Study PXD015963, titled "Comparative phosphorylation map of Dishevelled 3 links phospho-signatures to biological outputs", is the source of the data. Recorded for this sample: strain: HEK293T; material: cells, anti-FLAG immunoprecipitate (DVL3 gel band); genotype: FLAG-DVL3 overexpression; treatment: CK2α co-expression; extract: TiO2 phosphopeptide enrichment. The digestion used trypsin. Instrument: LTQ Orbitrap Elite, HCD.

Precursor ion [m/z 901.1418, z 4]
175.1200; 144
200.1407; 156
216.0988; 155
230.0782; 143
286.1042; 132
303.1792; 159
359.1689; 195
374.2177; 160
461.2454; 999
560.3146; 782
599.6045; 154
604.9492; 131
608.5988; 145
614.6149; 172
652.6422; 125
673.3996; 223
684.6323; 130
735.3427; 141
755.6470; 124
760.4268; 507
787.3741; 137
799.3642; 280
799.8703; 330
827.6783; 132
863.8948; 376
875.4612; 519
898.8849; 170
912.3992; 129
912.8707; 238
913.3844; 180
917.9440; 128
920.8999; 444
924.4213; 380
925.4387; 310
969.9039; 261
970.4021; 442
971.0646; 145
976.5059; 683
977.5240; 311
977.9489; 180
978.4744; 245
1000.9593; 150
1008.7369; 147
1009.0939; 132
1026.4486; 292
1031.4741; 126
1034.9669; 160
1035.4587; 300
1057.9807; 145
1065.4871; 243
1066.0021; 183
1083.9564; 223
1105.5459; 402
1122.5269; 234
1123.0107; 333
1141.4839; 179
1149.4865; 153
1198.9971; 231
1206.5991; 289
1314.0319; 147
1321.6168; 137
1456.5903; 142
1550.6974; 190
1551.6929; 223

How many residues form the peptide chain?
33 amino acid residues.

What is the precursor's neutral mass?
The m/z less the proton mass (1.00728), all multiplied by 4, is 3600.538 Da.

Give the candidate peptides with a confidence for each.
DSRPPSFHPHAGGGS[Phospho]QENLDNDTETDSLVSAQR
Certainty: 98%

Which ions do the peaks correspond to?
175.1200 is y1; 303.1792 is y2; 374.2177 is y3; 461.2454 is y4; 560.3146 is y5; 673.3996 is y6; 760.4268 is y7; 875.4612 is y8; 976.5059 is y9; 1105.5459 is y10; 1206.5991 is y11; 1321.6168 is y12; 1550.6974 is y14; 359.1689 is b3; 787.3741 is b7; 924.4213 is b8; 912.8707 is b17++; 969.9039 is b18++; 1026.4486 is b19++; 684.6323 is b19+++; 1083.9564 is b20++; 735.3427 is b15-H3PO4++; 799.3642 is b16-H3PO4++; 863.8948 is b17-H3PO4++; 920.8999 is b18-H3PO4++; 1034.9669 is b20-H3PO4++; 1149.4865 is b22-H3PO4++; 1456.5903 is b27-NH3++; 230.0782 is int. DN; 799.8703 is b16-H3PO4++ iso1; 970.4021 is b18++ iso1; 1551.6929 is y14 iso1

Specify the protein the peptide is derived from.
Segment polarity protein dishevelled homolog DVL-3 (DVL3, Q92997), residues 111 to 143.

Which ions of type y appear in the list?
y1, y2, y3, y4, y5, y6, y7, y8, y9, y10, y11, y12 and y14.

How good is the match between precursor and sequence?
The calculated m/z is 901.1448, so the error is -3.4 ppm.